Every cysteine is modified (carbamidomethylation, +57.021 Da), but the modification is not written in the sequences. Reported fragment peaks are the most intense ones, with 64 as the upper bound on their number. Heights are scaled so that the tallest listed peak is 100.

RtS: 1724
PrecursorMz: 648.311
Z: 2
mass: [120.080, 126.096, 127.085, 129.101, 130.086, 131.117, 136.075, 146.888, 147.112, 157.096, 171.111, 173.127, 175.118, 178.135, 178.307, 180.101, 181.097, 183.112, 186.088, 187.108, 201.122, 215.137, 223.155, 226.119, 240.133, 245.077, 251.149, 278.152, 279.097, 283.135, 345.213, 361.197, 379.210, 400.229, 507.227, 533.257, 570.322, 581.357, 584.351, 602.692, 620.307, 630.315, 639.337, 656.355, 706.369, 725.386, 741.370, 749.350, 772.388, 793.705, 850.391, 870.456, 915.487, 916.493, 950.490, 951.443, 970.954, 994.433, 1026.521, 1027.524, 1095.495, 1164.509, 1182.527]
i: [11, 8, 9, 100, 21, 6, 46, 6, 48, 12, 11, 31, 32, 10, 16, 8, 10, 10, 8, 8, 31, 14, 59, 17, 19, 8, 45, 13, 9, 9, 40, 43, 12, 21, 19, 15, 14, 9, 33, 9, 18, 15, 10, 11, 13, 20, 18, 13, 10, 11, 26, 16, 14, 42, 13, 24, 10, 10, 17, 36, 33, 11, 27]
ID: LSGSTTEINDMK
Estimated probability: 99%
Chemical formula: C52H90N14O22S
Theoretical neutral mass: 1294.6075 Da
Intensity explained: 35%
Cleavages seen: 9 of 11
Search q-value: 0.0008
Residues the ladder does not order: G3-S4, N9-D10
Assignments:
ion	m/z
y1-H2O	129.10
y1	147.11
y10	1095.50
a2	173.13
b2	201.12
y11	1182.53
y7	850.39
y8	951.44
y1-NH3	130.09
b3-H2O	240.13
y4	507.23
y5	620.31
y2	278.15
y6	749.35
y11-H2O	1164.51
b2-H2O	183.11

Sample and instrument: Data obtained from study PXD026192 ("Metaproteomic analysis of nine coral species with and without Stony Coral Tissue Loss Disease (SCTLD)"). Experimental condition: organism: Dichocoenia stokesii; material: coral nubbin (tissue with skeleton). Enzymatic digestion was performed using trypsin. Which instrument? Orbitrap Fusion Lumos.